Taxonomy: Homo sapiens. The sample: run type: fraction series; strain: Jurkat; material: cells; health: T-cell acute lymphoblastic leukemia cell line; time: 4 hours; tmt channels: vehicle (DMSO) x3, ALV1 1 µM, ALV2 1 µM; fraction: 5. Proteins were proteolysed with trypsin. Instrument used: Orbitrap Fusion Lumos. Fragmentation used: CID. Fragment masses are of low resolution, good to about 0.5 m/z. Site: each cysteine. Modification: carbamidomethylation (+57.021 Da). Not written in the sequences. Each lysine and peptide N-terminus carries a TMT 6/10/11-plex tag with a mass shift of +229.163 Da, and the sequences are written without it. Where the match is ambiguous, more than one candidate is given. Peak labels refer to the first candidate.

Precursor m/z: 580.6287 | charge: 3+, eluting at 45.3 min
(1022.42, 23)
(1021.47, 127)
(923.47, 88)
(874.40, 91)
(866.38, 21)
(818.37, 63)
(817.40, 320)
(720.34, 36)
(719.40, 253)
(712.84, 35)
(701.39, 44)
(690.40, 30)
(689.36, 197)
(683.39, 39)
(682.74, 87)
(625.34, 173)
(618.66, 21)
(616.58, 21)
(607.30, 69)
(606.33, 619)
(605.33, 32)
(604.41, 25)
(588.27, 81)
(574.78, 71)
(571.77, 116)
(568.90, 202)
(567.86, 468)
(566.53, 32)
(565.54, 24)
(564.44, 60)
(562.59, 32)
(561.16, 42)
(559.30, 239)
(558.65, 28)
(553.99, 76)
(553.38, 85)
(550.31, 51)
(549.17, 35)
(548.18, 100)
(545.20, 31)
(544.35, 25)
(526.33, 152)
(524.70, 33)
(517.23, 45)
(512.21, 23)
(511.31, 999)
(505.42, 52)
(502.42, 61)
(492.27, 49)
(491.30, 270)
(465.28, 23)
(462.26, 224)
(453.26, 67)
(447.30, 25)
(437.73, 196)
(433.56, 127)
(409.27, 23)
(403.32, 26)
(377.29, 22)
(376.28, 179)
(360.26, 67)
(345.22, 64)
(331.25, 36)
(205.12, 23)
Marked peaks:
ion	m/z
y4 2+	360.26
y1	376.28
y1 isotope	377.29
b5 2+	409.27
y5 2+	433.56
b6 2+	437.73
b2	447.30
y6 2+	462.26
y2	491.30
y2 isotope	492.27
b7 2+	511.31
y7 2+	526.33
a3	548.18
b8 2+	567.86
y3-H2O	588.27
y3	606.33
y3 isotope	607.30
b9 2+	625.34
b10 2+	682.74
b4	689.36
b4 isotope	690.40
y4-H2O	701.39
y4	719.40
y4 isotope	720.34
b5	817.40
b5 isotope	818.37
y5	866.38
b6	874.40
y6	923.47
b7	1021.47
b7 isotope	1022.42
ID: GCEIQGM(ox)LDDK 99%
Chemical formula: C66[13C]8H124N16[15N]2O25S2
Protein match: RNA helicase aquarius (AQR, O60306)
Position in protein: 594-604
Taxon: Homo sapiens
Neutral mass: 1738.864 Da
Order not fixed by the main ion series: G1-C2, E3-I4